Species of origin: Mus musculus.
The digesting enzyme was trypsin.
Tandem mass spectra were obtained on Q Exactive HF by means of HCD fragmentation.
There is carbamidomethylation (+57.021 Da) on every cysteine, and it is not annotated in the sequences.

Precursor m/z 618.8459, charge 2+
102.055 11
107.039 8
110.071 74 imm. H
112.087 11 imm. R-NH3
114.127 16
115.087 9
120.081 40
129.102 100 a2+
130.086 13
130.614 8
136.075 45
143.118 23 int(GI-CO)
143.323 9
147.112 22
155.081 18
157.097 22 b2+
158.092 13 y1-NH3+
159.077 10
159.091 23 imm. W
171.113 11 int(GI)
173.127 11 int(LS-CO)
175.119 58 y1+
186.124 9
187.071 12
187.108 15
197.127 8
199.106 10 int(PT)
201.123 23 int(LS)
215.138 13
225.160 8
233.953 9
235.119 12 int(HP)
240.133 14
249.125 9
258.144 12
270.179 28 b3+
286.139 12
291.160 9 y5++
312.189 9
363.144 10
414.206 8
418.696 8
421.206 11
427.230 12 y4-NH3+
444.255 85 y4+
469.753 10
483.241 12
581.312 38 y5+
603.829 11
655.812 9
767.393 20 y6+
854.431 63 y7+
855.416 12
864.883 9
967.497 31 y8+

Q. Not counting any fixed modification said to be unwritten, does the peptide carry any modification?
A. Modifications to report: none.

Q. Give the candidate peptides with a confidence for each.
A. {"VGILSWHPTAR": 0.99}